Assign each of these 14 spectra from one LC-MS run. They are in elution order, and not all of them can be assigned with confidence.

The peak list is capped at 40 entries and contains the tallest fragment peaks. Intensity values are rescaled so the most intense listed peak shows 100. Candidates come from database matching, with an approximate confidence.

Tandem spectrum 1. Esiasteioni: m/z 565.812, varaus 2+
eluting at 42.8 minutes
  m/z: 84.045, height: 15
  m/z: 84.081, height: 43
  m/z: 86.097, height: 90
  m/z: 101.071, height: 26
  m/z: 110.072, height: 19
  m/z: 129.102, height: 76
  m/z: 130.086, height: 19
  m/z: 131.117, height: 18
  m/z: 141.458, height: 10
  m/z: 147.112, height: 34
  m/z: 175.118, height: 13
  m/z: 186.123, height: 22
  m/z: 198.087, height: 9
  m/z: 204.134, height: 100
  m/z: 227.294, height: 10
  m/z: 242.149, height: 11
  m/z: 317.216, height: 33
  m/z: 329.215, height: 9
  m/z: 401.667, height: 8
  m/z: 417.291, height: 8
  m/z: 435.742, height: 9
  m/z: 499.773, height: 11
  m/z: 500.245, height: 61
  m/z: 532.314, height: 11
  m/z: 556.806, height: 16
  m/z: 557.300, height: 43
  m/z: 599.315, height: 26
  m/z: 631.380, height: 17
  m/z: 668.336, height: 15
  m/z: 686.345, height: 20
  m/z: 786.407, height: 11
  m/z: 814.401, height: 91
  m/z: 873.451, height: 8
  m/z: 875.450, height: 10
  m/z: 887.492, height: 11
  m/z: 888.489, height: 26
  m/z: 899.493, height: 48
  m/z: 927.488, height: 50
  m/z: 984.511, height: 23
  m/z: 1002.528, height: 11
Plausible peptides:
1. AEWLVSQLGK - 50%
2. other - 50%
Neutral mass: 1129.609 Da
Peak annotations: immonium E-H2O at 84.045; immonium K-NH3 at 84.081; immonium L/I at 86.097; immonium Q at 101.071; y1-H2O at 129.102; y1-NH3 at 130.086; y1 at 147.112; y2-H2O at 186.123; y2 at 204.134; internal-QL at 242.149; y3 at 317.216; b4 at 500.245; y5 at 532.314; parent-H2O++ at 556.806; parent-NH3++ at 557.300; b5 at 599.315; y6 at 631.380; b6-H2O at 668.336; b6 at 686.345; a7 at 786.407; b7 at 814.401; a8 at 899.493; b8 at 927.488; b9 at 984.511

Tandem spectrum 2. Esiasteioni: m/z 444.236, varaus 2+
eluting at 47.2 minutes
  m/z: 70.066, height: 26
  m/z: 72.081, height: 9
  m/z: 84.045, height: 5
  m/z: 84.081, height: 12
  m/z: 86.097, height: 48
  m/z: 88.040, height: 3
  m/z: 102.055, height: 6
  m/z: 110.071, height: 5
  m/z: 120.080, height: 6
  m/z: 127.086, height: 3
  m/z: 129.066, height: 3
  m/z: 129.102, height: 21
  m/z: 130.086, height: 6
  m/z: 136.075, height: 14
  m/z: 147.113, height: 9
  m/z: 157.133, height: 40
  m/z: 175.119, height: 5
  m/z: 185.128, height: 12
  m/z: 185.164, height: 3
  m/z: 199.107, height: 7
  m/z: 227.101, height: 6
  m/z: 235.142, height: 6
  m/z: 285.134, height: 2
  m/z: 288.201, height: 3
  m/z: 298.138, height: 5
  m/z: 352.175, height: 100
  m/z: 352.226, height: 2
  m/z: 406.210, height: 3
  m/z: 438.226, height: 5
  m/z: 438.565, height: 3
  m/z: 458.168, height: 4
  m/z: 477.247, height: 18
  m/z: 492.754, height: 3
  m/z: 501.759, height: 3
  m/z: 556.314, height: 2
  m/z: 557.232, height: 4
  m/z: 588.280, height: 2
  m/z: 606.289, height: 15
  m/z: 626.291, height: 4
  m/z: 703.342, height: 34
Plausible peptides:
1. ALPEAC(+57.02)VK - 90%
Share of listed intensity explained: 82%; Neutral mass: 886.457 Da
Peak annotations: immonium P at 70.066; immonium V at 72.081; immonium E-H2O at 84.045; immonium K-NH3 at 84.081; immonium L/I at 86.097; immonium E at 102.055; y1-H2O at 129.102; y1-NH3 at 130.086; y1 at 147.113; a2 at 157.133; b2 at 185.128; internal-PE-CO at 199.107; internal-PE at 227.101; internal-PEA at 298.138; y6++ at 352.175; y3 at 406.210; internal-PEAC(+57.02) at 458.168; y4 at 477.247; y5-H2O at 588.280; y5 at 606.289; y6 at 703.342

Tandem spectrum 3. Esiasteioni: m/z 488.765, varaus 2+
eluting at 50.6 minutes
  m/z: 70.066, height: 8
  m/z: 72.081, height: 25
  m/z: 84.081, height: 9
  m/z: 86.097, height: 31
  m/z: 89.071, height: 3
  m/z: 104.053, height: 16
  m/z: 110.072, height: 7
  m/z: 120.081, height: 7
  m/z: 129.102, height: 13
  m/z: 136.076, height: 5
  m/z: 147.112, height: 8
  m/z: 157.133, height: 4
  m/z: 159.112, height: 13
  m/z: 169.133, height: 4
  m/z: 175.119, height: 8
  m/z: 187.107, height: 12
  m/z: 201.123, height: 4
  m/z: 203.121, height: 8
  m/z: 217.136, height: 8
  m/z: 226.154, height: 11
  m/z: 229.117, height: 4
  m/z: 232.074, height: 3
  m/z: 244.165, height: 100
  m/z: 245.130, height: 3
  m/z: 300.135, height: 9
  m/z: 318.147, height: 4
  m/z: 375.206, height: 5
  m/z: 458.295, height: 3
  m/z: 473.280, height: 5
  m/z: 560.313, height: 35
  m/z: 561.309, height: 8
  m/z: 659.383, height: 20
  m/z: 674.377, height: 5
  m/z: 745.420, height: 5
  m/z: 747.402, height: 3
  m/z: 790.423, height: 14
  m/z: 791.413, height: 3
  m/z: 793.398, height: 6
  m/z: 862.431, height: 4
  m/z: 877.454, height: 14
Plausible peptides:
1. VSMVSAQVR - 98%
Share of listed intensity explained: 38%; Neutral mass: 975.515 Da
Peak annotations: immonium V at 72.081; immonium M at 104.053; a2 at 159.112; y1 at 175.119; b2 at 187.107; b3-H2O at 300.135; b3 at 318.147; y4 at 473.280; y5 at 560.313; y6 at 659.383; y7 at 790.423; y8 at 877.454

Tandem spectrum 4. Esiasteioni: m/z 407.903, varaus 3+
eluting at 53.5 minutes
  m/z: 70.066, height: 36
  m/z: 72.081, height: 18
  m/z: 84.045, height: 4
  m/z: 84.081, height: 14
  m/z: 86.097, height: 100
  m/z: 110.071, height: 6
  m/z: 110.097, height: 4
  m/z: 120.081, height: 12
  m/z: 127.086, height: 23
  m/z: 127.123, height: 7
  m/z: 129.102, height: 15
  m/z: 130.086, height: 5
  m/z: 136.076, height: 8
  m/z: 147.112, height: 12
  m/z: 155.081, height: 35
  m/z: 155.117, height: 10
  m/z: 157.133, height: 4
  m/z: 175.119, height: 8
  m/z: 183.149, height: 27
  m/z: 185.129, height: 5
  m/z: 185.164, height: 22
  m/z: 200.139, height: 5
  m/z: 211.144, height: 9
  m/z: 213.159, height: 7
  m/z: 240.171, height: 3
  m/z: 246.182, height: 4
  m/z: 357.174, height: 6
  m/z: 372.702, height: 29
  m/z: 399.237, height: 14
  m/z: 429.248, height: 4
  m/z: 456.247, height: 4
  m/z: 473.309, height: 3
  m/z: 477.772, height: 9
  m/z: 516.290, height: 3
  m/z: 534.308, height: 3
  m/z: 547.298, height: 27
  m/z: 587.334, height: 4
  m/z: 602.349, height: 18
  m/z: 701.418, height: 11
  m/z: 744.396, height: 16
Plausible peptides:
1. GPIPLPTKNER - 65%
2. other - 35%
Neutral mass: 1220.687 Da
Peak annotations: immonium P at 70.066; immonium E-H2O at 84.045; immonium K-NH3 at 84.081; immonium L/I at 86.097; a2 at 127.086; b2 at 155.081; y1 at 175.119; internal-PI-CO at 183.149; internal-PI at 211.144; a3 at 240.171; y6++ at 372.702; y7++ at 429.248; y8++ at 477.772; y9++ at 534.308; y6 at 744.396

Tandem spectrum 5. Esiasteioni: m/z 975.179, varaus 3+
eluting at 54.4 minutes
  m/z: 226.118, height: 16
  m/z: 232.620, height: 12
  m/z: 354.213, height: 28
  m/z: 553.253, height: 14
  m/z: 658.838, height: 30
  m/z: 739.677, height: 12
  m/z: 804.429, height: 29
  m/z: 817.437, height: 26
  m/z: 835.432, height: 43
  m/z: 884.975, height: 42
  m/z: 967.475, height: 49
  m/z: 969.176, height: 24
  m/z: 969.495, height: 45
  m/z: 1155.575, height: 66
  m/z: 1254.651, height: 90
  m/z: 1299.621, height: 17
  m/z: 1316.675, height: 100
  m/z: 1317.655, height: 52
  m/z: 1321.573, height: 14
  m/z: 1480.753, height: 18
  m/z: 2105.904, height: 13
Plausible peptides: not identified
Neutral mass: 2922.515 Da

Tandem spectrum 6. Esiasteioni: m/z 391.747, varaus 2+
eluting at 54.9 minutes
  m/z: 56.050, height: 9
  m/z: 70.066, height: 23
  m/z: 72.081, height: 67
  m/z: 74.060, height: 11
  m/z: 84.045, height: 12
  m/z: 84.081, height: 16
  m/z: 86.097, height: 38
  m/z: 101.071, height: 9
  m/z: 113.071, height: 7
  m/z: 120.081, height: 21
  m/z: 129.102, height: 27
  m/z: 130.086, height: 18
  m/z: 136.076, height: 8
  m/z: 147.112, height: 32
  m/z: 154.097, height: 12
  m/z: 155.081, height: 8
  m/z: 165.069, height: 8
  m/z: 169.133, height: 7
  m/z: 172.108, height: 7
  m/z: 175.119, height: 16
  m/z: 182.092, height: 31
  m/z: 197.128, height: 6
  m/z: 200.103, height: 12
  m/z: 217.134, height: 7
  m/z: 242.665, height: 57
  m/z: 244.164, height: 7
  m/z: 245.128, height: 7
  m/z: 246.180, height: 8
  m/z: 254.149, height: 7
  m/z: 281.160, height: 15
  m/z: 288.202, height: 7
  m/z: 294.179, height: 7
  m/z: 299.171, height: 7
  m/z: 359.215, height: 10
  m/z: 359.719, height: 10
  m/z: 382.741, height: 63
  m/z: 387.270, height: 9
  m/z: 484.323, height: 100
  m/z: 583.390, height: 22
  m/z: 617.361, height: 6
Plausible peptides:
1. QAVPVLR - 80%
2. other - 20%
Neutral mass: 781.479 Da
Peak annotations: immonium P at 70.066; immonium V at 72.081; immonium Q-NH3 at 84.045; immonium L/I at 86.097; a1 at 101.071; internal-VP-CO at 169.133; a2 at 172.108; y1 at 175.119; b2-H2O at 182.092; internal-VP at 197.128; b2 at 200.103; y4++ at 242.665; b3-H2O at 281.160; y2 at 288.202; b3 at 299.171; parent-H2O++ at 382.741; y3 at 387.270; y4 at 484.323; y5 at 583.390

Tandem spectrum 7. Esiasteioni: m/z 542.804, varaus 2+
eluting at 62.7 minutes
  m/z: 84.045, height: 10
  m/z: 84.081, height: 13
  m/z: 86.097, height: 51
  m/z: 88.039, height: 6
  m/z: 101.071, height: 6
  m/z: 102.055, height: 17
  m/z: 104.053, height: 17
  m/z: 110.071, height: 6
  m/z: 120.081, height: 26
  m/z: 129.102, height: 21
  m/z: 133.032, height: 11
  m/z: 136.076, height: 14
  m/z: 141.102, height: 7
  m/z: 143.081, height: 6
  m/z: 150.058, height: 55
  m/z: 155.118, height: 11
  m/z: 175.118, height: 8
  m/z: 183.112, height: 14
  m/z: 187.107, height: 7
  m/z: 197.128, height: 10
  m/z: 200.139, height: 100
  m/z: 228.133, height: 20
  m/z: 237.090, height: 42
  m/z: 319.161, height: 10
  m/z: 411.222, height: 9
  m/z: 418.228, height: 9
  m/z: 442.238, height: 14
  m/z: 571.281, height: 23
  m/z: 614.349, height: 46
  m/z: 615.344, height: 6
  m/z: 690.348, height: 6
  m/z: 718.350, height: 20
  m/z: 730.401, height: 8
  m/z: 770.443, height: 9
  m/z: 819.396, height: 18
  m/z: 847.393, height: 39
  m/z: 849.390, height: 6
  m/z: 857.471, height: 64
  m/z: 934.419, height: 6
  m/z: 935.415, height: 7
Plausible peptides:
1. NISGVPVVDGK - 90%
Share of listed intensity explained: 48%; Neutral mass: 1083.593 Da
Peak annotations: immonium K-NH3 at 84.081; immonium L/I at 86.097; immonium D at 88.039; y1-H2O at 129.102; y2-NH3 at 187.107; internal-VP at 197.128; a2 at 200.139; b2 at 228.133; y3 at 319.161; internal-PVVD at 411.222; y4 at 418.228; y6 at 614.349; y8 at 770.443; y9 at 857.471

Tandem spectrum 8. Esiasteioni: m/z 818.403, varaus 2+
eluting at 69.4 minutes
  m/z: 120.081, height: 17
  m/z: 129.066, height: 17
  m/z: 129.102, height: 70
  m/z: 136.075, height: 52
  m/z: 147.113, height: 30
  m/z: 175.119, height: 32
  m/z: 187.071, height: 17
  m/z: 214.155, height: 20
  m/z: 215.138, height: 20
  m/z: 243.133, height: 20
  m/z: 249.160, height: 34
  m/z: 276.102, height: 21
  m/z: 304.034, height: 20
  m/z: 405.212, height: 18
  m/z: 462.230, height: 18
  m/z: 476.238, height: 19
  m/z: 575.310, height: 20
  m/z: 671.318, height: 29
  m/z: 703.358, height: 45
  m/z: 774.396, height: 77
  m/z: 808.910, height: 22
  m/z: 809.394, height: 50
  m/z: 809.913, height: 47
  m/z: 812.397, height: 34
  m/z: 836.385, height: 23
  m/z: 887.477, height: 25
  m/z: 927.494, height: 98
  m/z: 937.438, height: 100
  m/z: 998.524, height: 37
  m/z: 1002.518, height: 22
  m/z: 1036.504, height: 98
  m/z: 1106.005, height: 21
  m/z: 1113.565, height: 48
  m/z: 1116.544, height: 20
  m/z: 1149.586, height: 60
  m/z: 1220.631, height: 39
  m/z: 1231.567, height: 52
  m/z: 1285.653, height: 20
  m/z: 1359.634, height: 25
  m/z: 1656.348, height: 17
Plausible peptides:
1. GETQALVTC(+57.02)TLGTER - 99%
Share of listed intensity explained: 33%; Neutral mass: 1634.791 Da
Peak annotations: y1 at 175.119; b2 at 187.071; y3 at 405.212; y4 at 462.230; y5 at 575.310; parent-H2O++ at 809.394; y7 at 836.385; y8 at 937.438; y9 at 1036.504; y10 at 1149.586; y11 at 1220.631

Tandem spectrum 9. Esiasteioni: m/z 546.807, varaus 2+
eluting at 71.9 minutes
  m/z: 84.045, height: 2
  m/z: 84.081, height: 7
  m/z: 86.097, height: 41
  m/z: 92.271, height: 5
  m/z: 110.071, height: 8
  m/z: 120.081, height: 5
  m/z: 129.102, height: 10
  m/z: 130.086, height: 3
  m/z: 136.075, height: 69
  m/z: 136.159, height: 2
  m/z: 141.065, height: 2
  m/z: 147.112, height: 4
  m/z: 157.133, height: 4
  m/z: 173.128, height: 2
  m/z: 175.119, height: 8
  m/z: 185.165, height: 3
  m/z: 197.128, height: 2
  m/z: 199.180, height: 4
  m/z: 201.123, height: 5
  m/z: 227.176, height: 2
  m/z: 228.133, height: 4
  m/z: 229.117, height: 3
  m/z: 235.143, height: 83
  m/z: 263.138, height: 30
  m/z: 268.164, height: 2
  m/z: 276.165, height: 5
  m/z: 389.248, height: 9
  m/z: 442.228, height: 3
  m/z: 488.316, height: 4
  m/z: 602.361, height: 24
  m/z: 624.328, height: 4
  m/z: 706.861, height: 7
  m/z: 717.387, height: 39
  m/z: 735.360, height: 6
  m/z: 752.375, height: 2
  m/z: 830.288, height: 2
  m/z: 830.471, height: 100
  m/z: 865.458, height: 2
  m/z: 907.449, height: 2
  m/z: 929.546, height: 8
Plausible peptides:
1. YVIDNVITR - 99%
Share of listed intensity explained: 81%; Neutral mass: 1091.599 Da
Peak annotations: immonium L/I at 86.097; immonium Y at 136.075; y1 at 175.119; internal-ID-CO at 201.123; internal-ID at 229.117; a2 at 235.143; b2 at 263.138; y2 at 276.165; y3 at 389.248; internal-VIDN at 442.228; y4 at 488.316; y5 at 602.361; y6 at 717.387; y7 at 830.471; y8 at 929.546

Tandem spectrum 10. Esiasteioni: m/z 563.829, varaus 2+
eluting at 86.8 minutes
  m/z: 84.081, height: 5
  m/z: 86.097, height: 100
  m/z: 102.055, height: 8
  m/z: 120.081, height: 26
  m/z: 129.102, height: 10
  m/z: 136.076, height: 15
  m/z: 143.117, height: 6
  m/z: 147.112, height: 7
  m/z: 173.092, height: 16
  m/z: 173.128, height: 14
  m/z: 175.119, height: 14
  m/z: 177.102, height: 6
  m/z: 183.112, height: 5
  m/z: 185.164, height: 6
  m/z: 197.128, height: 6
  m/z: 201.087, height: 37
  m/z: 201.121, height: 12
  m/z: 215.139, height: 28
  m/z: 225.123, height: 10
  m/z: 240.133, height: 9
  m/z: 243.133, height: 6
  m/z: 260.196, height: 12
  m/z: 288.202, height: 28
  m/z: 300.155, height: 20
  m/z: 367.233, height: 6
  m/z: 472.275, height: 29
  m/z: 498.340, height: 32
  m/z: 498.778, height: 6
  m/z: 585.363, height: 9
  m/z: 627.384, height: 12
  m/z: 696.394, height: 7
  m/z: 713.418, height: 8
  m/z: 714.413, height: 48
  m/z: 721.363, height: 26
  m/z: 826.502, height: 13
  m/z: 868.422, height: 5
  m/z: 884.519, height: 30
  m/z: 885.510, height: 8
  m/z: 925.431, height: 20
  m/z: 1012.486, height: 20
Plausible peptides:
1. ELGLSEPLLR - 95%
Share of listed intensity explained: 54%; Neutral mass: 1125.643 Da
Peak annotations: immonium L/I at 86.097; a1 at 102.055; internal-LS-CO at 173.128; y1 at 175.119; internal-LS-H2O at 183.112; internal-LS at 201.121; a2 at 215.139; b2-H2O at 225.123; b2 at 243.133; y2 at 288.202; b3 at 300.155; y4 at 498.340; y5 at 627.384; y6 at 714.413; y8 at 884.519

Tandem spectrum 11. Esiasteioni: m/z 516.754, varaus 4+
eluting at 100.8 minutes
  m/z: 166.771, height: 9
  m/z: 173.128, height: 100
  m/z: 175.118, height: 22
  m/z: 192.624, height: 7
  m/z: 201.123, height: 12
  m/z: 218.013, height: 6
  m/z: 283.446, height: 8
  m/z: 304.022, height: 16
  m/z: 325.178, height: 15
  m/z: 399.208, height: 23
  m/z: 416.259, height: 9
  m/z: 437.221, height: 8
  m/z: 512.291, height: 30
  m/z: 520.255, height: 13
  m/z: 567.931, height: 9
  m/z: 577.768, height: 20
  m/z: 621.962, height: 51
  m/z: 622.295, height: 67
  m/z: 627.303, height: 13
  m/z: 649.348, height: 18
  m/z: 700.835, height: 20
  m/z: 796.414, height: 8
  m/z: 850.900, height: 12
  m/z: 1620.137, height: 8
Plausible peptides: unassigned
Neutral mass: 2062.987 Da

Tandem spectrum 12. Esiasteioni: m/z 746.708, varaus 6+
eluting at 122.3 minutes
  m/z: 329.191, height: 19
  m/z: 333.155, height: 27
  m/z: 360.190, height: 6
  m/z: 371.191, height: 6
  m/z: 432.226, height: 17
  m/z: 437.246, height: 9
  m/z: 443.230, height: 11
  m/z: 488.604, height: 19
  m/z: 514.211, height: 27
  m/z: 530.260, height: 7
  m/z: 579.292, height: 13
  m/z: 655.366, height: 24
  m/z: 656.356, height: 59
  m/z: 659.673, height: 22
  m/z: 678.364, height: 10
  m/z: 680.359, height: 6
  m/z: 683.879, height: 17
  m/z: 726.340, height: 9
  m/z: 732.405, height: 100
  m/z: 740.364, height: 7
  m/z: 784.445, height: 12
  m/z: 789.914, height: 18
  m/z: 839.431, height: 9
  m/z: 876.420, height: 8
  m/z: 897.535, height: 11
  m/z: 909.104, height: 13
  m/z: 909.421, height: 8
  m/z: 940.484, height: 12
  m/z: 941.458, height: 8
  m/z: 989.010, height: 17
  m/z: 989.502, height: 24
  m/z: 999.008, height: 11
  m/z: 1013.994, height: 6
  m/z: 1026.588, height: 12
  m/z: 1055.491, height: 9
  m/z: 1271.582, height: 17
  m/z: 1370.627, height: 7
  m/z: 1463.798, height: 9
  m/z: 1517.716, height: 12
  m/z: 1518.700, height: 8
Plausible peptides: none found
Neutral mass: 4474.204 Da

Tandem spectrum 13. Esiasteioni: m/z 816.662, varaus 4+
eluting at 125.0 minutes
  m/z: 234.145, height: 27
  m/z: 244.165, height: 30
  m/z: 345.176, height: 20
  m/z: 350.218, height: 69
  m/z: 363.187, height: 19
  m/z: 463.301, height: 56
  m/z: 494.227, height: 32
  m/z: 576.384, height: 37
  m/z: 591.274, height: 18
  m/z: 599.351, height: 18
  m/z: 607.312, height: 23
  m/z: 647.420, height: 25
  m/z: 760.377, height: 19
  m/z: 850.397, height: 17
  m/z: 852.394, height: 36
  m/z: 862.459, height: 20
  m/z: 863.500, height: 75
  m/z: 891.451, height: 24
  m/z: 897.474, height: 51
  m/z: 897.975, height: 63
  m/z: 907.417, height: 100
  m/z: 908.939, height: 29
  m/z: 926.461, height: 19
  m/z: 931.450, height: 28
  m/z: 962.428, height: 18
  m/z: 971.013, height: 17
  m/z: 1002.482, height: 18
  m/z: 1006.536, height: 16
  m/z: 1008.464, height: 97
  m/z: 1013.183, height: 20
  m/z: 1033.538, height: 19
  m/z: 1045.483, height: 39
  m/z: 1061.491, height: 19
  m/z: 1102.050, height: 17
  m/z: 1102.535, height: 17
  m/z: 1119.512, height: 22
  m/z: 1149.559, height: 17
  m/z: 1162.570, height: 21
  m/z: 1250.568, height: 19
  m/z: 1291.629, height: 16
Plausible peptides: unknown
Neutral mass: 3262.619 Da
Part of the spectrum fits: VLHIIATDPGSVKDFEAFANQTGNELMESK/4 at m/z 816.16, with y2 at 234.145; b3 at 350.218; y3 at 363.187; b4 at 463.301; y4 at 494.227; b5 at 576.384; y5 at 607.312; b6 at 647.420; y7 at 850.397; b8 at 863.500; y8 at 907.417; y9 at 1008.464; y11 at 1250.568

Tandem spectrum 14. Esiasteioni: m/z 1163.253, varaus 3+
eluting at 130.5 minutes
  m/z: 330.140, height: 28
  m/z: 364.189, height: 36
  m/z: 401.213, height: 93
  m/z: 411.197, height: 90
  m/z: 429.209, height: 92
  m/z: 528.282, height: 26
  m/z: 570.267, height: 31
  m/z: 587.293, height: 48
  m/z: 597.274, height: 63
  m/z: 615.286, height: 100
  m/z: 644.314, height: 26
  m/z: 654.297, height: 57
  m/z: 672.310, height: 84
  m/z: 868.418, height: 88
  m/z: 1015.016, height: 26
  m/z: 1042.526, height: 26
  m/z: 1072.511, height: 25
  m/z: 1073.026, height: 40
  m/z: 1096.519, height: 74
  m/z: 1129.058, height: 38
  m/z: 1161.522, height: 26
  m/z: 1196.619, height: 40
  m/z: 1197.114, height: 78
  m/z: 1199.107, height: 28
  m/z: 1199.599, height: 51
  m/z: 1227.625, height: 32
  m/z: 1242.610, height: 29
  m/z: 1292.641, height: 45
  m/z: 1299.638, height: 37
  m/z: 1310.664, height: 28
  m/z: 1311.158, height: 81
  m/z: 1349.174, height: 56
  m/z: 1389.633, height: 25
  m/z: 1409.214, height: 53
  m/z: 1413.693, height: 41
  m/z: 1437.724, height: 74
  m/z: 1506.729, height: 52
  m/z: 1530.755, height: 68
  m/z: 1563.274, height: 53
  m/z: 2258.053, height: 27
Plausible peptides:
1. AGGSGVWGPVPMPPNAHVSDDDIKVIVEWIMTL - 90%
Share of listed intensity explained: 59%; Neutral mass: 3486.737 Da
Peak annotations: b5 at 330.140; y3 at 364.189; a6 at 401.213; b6-H2O at 411.197; b6 at 429.209; internal-IVEW at 528.282; a7 at 587.293; b7-H2O at 597.274; b7 at 615.286; a8 at 644.314; b8-H2O at 654.297; b8 at 672.310; b10 at 868.418; y18++ at 1042.526; b12 at 1096.519; y21++ at 1196.619; y21++ isotope at 1197.114; b25++ at 1242.610; y23++ at 1310.664; y23++ isotope at 1311.158

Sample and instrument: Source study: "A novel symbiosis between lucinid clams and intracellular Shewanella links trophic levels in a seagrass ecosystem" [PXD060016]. Metaproteomic study of gill tissue from the lucinid clam Loripes orbiculatus collected in intertidal seagrass meadows at two sites, characterising the sulfur-oxidizing symbiont and a novel intracellular Shewanella symbiont. Twenty specimens (10 per site) were analysed. Gill proteins extracted in SDT buffer and digested with trypsin by FASP; 800 ng of peptides separated on a 75 cm C18 column with a 140 min gradient; Q Exactive HF data-dependent top-15 HCD acquisition. Experimental condition: organism: Loripes orbiculatus with symbionts (Candidatus Thiodiazotropha taylori, Shewanella sp.); material: gill tissue; setting: intertidal seagrass sediment. Enzyme used for proteolysis: trypsin. Spectra were acquired by HCD fragmentation; the instrument was Q Exactive HF.